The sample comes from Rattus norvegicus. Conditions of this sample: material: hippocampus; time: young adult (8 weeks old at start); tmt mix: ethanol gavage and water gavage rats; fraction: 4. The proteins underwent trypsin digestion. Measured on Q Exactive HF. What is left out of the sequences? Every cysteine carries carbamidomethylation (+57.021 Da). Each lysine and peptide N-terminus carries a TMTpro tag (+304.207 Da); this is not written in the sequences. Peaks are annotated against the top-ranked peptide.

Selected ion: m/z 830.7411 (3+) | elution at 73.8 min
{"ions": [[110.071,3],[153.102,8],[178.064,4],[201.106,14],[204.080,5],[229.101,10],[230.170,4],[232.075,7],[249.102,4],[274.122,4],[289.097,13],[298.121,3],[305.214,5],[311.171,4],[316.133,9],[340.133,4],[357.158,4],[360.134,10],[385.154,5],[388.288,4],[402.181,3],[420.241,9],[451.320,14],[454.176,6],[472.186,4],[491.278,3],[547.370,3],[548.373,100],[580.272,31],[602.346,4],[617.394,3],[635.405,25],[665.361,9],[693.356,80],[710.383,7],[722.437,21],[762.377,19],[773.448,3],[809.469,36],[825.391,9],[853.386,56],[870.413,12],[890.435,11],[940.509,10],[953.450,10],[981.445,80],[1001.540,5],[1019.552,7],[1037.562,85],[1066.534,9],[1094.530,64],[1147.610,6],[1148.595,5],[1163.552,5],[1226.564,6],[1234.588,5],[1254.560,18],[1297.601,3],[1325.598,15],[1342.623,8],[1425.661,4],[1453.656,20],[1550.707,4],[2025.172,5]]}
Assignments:
ion	m/z
y1 +K	451.320
y2 +P	548.373
y3 +S	635.405
y4 +S	722.437
y5 +S	809.469
y6 +M	940.509
y7 +P	1037.562
b1 +D	420.241
b2 +C	580.272
b3 +L	693.356
b4 +C	853.386
b5 +Q	981.445
b6 +L	1094.530
b7 +C	1254.560
b8 +A	1325.598
b9 +Q	1453.656
b10 +P	1550.707
y3-H2O	617.394
y7-H2O	1019.552
y8-H2O	1147.610
y8-NH3	1148.595
y13-H2O^2+	890.435
a3	665.361
a4	825.391
a5	953.450
a6	1066.534
a7	1226.564
a8	1297.601
a9	1425.661
internal PM-CO	201.106
internal CA-CO	204.080
internal PM	229.101
internal CA	232.075
internal CL	274.122
internal CQ	289.097
internal PMS-H2O	298.121
internal PMS	316.133
internal QPM	357.158
internal CAQ	360.134
internal LCQ	402.181
whole tag	305.214
Assignment: DCLCQLCAQPMSSSPK, probability 99%
Mods: only the fixed ones
Calculated monoisotopic mass: 2489.2032 Da
Error: -0.7 ppm
Intensity explained: 87%
Precursor neutral mass: 2489.201 Da